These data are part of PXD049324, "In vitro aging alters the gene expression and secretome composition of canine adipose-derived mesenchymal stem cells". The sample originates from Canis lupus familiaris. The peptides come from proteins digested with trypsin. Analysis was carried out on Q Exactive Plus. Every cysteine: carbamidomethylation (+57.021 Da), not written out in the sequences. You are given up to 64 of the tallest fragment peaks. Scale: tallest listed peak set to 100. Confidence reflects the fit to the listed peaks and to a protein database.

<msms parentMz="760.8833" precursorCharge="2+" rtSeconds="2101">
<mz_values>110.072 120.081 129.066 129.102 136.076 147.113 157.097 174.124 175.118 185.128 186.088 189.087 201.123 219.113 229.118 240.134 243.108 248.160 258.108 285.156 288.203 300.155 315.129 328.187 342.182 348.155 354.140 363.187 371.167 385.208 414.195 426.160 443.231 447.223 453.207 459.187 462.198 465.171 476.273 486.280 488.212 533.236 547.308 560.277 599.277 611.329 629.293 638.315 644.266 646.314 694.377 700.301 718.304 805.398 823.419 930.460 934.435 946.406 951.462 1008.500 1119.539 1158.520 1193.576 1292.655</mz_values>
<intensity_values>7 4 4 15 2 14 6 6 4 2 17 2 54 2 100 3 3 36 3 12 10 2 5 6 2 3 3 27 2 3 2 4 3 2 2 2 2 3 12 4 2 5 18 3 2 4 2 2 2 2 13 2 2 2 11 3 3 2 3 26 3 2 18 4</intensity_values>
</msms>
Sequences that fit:
  VEVGQGQEFAIDTK - 99%
PTMs: none; Elemental formula: C66H105N17O24; Mass error: +0.1 ppm; Intensity explained: 81%; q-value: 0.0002; Neutral mass: 1519.752 Da; Order taken from the database: V1-E2, G6-Q7
Explained peaks: b2 at 229.12, a2 at 201.12, y2 at 248.16, y3 at 363.19, y9 at 1008.50, y5 at 547.31, y11 at 1193.58, int. GQ at 186.09, y1-H2O at 129.10, y1 at 147.11, y6 at 694.38, y4 at 476.27, int. VGQ at 285.16, y7 at 823.42, int. VG at 157.10, b3 at 328.19, int. GQE at 315.13, imm F at 120.08, y12 at 1292.66, y10-NH3 at 1119.54, b4 at 385.21, int. EFA at 348.16, int. GQG at 243.11, int. QE at 258.11, int. FAID at 447.22, int. GQGQ at 371.17, int. AID at 300.16, int. EVGQ at 414.20, int. GQEF at 462.20, int. FA at 219.11, y12-NH3^2 at 638.32, int. AI at 185.13